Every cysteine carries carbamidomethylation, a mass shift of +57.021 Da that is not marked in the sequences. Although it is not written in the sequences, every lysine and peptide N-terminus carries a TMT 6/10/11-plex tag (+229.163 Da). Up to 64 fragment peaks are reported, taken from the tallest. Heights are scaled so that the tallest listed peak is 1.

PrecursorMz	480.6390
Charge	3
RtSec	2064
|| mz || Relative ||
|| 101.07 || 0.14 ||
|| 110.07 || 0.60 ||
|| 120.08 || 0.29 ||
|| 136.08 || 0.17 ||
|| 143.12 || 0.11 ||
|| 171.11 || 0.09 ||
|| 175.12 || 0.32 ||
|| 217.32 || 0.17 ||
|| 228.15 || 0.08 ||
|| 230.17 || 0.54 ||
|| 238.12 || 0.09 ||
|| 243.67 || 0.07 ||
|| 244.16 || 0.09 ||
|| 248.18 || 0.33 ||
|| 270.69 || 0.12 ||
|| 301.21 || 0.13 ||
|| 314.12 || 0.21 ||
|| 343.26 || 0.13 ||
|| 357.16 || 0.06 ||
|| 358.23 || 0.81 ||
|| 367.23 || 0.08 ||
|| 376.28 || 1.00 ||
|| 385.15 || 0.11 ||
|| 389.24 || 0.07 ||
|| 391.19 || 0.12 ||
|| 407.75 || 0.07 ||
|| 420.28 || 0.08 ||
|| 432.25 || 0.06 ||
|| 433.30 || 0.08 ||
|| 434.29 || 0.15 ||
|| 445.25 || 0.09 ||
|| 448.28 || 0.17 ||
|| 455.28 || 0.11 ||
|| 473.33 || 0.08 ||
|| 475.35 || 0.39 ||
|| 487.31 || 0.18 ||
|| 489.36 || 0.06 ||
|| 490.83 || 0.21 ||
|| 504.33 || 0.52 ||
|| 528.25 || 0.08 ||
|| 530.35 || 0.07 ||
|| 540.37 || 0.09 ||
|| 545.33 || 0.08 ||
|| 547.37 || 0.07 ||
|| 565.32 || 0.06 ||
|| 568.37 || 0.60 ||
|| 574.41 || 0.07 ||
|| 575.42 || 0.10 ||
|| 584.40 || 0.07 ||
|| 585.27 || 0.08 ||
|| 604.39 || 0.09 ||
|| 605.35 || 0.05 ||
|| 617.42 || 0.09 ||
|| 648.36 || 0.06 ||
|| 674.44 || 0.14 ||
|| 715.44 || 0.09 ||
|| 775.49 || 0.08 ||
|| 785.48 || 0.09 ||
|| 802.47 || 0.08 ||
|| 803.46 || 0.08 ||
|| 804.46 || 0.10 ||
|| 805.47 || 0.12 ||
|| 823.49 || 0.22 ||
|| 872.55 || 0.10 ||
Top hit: QPLPTGLQK
Assignment confidence: 0.99
Molecular formula: C60[13C]8H116N14[15N]2O17
Bonds covered: 8 of 8
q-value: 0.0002
Source protein: Vacuolar protein sorting-associated protein 33A (Vps33a, A0A9K3Y802)
Residues: 528-536
Order taken from the database: none
Assigned peaks: imm Q = 101.07, cleaved tag = 230.17, y2-NH3++ = 244.16, b1 = 358.23, y1 = 376.28, b2 = 455.28, y2-NH3 = 487.31, y2 = 504.33, a3 = 540.37, b3 = 568.37, y3 = 617.42, y4 = 674.44, y5 = 775.49, b6 = 823.49, y6 = 872.55

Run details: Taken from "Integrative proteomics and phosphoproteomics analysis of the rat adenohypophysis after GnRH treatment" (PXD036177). Source organism: Rattus norvegicus. Recorded for this sample: material: adenohypophysis; multiplexed conditions: negative control and GnRH (gonadorelin) treated. The digestion used trypsin. MS2 spectra: HCD, acquired on Q Exactive HF.